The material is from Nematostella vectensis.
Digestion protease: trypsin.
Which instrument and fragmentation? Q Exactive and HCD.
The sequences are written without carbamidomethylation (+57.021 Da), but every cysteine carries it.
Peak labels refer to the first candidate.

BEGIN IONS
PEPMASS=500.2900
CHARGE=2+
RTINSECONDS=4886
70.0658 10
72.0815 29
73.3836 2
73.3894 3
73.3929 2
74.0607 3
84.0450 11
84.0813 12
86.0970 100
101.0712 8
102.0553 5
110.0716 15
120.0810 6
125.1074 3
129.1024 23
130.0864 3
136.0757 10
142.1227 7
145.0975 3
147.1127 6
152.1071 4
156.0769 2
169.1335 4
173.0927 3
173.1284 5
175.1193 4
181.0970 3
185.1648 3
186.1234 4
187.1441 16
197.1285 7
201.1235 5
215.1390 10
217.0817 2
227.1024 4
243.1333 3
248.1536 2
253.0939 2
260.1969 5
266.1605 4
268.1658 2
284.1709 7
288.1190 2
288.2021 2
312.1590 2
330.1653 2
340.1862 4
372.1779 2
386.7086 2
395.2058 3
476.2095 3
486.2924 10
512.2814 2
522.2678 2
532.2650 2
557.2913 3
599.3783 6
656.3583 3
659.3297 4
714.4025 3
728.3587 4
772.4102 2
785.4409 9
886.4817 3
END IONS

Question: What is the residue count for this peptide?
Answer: Residues: 9.

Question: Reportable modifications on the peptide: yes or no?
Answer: No, none to report.

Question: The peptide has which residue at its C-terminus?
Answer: That is lysine (K).

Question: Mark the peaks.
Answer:
mz,ion
147.11,y(1)
260.20,y(2)
486.29,y(4)
599.38,y(5)
714.40,y(6)
785.44,y(7)
886.48,y(8)
215.14,b(2)
129.10,y(1)-H2O
130.09,y(1)-NH3
197.13,b(2)-H2O
268.17,b(3)-H2O
187.14,a(2)
145.10,int TA-CO
173.09,int TA
227.10,int PE
243.13,int EL
288.12,int TAD
340.19,int LPE
70.07,P immonium
74.06,T immonium
84.05,E-H2O immonium
84.08,K-NH3 immonium
86.10,L/I immonium
102.06,E immonium

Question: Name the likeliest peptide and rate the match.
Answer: LTADLPELK, very high, 99%
Probably co-isolated: GKIEEVLSELDHK, charge 3, m/z 499.60; its peaks: b(2) 186.12, y(2) 284.17, y(4) 512.28, b(5) 557.29, b(6) 656.36, y(6) 728.36